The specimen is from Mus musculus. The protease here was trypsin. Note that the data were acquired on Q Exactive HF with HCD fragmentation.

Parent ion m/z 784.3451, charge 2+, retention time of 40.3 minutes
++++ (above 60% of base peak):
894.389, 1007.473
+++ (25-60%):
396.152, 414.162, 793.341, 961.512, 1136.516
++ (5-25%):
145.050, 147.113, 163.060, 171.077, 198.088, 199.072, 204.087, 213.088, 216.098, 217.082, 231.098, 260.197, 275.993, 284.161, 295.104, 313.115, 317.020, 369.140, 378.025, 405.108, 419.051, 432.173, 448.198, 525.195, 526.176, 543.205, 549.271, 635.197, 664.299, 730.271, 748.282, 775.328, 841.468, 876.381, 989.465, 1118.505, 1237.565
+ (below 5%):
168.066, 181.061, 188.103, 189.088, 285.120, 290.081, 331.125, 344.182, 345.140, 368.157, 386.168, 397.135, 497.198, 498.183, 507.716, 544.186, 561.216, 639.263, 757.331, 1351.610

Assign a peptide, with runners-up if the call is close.
1. ESNTELTEDC(cam)EIK	99%

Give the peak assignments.
147.11 (y(1)), 188.10 (NT-CO internal), 189.09 (a(2)), 198.09 (NT-H2O internal), 199.07 (b(2)-H2O), 213.09 (TE-H2O internal), 216.10 (NT internal), 217.08 (b(2)), 231.10 (TE internal), 260.20 (y(2)), 290.08 (C(cam)E internal), 313.12 (b(3)-H2O), 331.13 (b(3)), 344.18 (TEL internal), 345.14 (NTE internal), 405.11 (EDC(cam) internal), 414.16 (b(4)-H2O), 432.17 (b(4)), 543.21 (b(5)-H2O), 544.19 (b(5)-NH3), 549.27 (y(4)), 561.22 (b(5)), 664.30 (y(5)), 757.33 (b(7)-H2O), 793.34 (y(6)), 876.38 (y(7)-H2O), 894.39 (y(7)), 989.47 (y(8)-H2O), 1007.47 (y(8)), 1118.51 (y(9)-H2O), 1136.52 (y(9)), 1237.57 (y(10)), 1351.61 (y(11))

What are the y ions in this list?
y1, y2, y4, y5, y6, y7, y8, y9, y10 and y11.

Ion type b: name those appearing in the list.
b2, b3, b4 and b5.

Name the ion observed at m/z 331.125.
The annotation at m/z 331.125 is b(3), which stands for the first 3 residues (ESN), charge 1+.